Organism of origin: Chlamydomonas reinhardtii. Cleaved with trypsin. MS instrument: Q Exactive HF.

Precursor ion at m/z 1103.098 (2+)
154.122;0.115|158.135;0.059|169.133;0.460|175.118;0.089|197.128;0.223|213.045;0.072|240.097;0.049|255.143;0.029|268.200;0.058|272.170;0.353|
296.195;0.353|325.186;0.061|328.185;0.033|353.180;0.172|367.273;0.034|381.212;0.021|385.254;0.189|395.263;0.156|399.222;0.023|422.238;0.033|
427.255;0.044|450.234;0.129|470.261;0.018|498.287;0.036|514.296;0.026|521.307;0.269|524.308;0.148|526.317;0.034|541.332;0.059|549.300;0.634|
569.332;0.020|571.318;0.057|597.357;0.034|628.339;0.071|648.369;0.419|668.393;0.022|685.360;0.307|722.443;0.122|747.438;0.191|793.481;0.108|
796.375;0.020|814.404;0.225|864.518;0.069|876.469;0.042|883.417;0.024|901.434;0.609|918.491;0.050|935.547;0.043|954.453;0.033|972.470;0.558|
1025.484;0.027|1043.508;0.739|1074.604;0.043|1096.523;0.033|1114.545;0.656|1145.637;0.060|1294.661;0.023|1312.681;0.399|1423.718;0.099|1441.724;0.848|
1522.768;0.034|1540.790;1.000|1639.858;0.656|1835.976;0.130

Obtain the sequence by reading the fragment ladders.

Charge 2+ and m/z 1103.098 put the neutral mass of the precursor at 2204.181 Da.

y series | from C-terminus | start H2O + H+ (19.018):
y1 175.118: +156.100 = R
y2 272.170: +97.052 = P
y3 385.254: +113.084 = L/I
y4 514.296: +129.042 = E
y5 571.318: +57.022 = G
y6 628.339: +57.021 = G
y7 685.360: +57.021 = G
y8 814.404: +129.044 = E
y9 901.434: +87.030 = S
y10 972.470: +71.036 = A
y11 1043.508: +71.038 = A
y12 1114.545: +71.037 = A
y ion 1312.681: +198.136 = a gap consistent with V + V
y ion 1441.724: +129.043 = E
y ion 1540.790: +99.066 = V
y ion 1639.858: +99.068 = V
y ion 1835.976: +196.118 = possibly P + V (order not shown)
Final y -> MH+: 369.21 = an open gap

Result: <369.21><196.118>VVE<198.136>AAASEGGGELPR, incomplete where a mass is shown. Mass does not tell L from I, so L stands for either.

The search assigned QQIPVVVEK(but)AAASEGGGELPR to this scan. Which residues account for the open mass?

369.21: QQI, 369.201 by calculation
196.118: PV, 196.121 by calculation
198.136: K(but), 198.137 by calculation
Calculated mass 2204.180 Da; observed 2204.181 Da.

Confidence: 90%
Peak annotations: y15 at 1540.790, y14 at 1441.724, y11 at 1043.508, y12 at 1114.545, y16 at 1639.858, b5-NH3 at 549.300, y9 at 901.434, y10 at 972.470, int PV-CO at 169.133, b6-NH3 at 648.369, y13 at 1312.681, y2 at 272.170, int PVV at 296.195, y7 at 685.360, y8 at 814.404, int PV at 197.128, b7-NH3 at 747.438, y3 at 385.254, b3-NH3 at 353.180, int PVVV at 395.263, int PVVVE at 524.308, y18 at 1835.976, b4-NH3 at 450.234, int PVVVEK(but) at 722.443, y14-H2O at 1423.718, y1 at 175.118, y6 at 628.339, y5 at 571.318, y18++ at 918.491, b2-NH3 at 240.097, int VEK(but) at 427.255, int VEK(but)A at 498.287, y15-H2O at 1522.768, int EK(but) at 328.185, y10-H2O at 954.453, y2-NH3 at 255.143, y4 at 514.296, y9-H2O at 883.417, y13-H2O at 1294.661, int EK(but)A at 399.222, int EK(but)A-H2O at 381.212, int EK(but)AA at 470.261